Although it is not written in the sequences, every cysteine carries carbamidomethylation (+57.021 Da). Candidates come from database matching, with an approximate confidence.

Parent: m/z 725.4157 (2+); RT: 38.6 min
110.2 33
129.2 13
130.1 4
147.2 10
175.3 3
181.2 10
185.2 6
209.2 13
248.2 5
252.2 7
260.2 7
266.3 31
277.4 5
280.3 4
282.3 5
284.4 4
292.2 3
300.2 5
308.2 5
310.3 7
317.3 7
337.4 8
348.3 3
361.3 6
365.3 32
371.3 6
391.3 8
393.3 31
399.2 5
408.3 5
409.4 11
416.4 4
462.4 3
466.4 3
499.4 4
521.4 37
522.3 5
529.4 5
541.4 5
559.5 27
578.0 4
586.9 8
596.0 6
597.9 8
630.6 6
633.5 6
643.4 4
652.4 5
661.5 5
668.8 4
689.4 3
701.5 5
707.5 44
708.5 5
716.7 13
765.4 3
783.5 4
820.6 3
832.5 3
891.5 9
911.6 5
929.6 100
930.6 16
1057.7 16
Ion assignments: 147.2 [y1]; 260.2 [y2]; 361.3 [y3]; 462.4 [y4]; 559.5 [y5]; 630.6 [y6]; 701.5 [y7]; 832.5 [y8]; 929.6 [y9]; 1057.7 [y10]; 529.4 [y10++]; 597.9 [y11++]; 633.5 [y12++]; 185.2 [b2]; 393.3 [b4]; 521.4 [b5]; 820.6 [b8]; 891.5 [b9]; 129.2 [y1-H2O]; 541.4 [y5-H2O]; 911.6 [y9-H2O]; 365.3 [a4]; 716.7 [prec-H2O++]; 110.2 [immonium H]; 522.3 [b5 M+1]; 930.6 [y9 M+1]
Top hit: IAAHKPMAAPTTLK [0.99]
PTMs: none
Formula: C65H112N18O17S
Monoisotopic mass: 1448.8174 Da
Error: -0.4 ppm
Cleavages seen: 12 of 13
Neutral mass: 1448.817 Da
Residues the ladder does not order: I1-A2

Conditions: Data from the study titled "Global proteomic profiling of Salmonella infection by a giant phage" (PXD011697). Organism: Salmonella phage SPN3US. The sample: material: cells; medium: M9CA medium with glucose. Proteins were subjected to digestion with trypsin. For these measurements the instrument was Orbitrap Fusion Lumos. Expect fragment mass errors of up to 0.5 m/z.